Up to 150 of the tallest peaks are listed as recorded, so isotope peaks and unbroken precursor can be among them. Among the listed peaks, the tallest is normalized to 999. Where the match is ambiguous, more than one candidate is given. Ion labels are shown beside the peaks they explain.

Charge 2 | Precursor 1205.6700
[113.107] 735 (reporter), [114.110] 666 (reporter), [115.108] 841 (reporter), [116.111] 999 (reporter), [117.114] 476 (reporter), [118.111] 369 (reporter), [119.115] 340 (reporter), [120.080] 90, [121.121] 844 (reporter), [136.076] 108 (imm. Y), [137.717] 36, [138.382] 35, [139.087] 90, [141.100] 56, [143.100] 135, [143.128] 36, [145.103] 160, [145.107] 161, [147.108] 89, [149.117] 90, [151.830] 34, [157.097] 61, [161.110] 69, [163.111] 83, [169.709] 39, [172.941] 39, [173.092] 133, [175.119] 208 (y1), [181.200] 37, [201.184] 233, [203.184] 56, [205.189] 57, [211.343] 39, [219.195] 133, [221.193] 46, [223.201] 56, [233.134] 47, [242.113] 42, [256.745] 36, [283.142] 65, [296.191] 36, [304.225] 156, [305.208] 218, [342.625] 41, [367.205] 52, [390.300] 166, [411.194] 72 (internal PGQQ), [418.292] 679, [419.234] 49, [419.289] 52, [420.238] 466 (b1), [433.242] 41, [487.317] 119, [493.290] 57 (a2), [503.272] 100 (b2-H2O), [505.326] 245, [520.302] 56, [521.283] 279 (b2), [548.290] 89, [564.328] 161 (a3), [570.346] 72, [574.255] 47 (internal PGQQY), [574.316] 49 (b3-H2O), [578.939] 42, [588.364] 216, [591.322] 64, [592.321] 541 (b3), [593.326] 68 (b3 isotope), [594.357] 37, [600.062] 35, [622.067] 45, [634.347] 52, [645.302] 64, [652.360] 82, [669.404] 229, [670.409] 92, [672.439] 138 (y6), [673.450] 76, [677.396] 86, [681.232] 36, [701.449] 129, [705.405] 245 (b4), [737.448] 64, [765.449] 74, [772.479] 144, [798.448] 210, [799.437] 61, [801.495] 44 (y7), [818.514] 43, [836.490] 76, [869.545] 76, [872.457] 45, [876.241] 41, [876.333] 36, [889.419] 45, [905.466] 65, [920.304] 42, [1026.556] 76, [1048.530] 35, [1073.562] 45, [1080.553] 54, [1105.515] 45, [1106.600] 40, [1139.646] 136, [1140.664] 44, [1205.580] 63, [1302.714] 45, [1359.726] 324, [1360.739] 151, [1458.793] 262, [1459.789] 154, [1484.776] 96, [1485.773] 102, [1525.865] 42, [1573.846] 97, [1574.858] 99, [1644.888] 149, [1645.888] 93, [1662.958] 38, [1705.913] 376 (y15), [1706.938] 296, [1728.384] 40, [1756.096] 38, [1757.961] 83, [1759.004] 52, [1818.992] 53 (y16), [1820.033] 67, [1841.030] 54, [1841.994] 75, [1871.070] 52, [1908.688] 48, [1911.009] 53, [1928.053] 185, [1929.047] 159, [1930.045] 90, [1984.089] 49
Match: [iTRAQ8plex]-DTALPGQQYALFEAVLTLR, 90%
Calculated monoisotopic mass: 2409.3211 Da | Error: +1.8 ppm | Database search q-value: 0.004 | Source protein: Beta-glucosidase (PTTT1_LOCUS11397, A0A8J9S507) | Position in protein: 549-567 | Species: Phaeodactylum tricornutum | Neutral mass: 2409.325 Da | Residues whose order the peaks leave open: P5-F12, A14-L18

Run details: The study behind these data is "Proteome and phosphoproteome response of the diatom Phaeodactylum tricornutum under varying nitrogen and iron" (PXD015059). This one is from Phaeodactylum tricornutum. Recorded for this sample: material: cells. Protease: trypsin. Tandem mass spectra were obtained on LTQ Orbitrap Velos.